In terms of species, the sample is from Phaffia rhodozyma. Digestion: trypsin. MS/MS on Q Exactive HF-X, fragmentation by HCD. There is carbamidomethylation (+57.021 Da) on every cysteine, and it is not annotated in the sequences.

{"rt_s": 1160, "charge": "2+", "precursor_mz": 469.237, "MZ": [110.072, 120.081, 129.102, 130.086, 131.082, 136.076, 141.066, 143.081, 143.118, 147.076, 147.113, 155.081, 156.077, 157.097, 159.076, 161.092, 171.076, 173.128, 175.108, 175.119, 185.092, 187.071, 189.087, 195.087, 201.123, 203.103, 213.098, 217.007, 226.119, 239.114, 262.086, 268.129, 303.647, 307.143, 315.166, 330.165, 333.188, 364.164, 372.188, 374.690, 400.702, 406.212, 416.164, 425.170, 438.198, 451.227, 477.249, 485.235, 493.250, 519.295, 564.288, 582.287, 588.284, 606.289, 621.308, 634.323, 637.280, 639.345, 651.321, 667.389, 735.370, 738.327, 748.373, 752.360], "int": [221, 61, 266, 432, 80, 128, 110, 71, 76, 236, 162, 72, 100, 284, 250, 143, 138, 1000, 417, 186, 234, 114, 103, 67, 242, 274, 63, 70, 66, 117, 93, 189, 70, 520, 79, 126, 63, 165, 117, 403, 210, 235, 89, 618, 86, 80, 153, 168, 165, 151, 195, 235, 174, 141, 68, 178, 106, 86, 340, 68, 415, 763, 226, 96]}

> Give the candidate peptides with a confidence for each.
1. TTTDIVCK (99%)

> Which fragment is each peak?
147.113 = y1+ +K | 307.143 = y2+ +C | 406.212 = y3+ +V | 519.295 = y4+ +I | 634.323 = y5+ +D | 735.370 = y6+ +T | 203.103 = b2+ +TT | 129.102 = y1-H2O+ | 130.086 = y1-NH3+ | 185.092 = b2-H2O+ | 175.108 = a2+ | 330.165 = internal TDI

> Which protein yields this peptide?
Uncharacterized conserved protein, contains CCCH-type Zn-finger (A0A0F7SX24), residues 166 to 173.

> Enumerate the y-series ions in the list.
y1, y2, y3, y4, y5 and y6.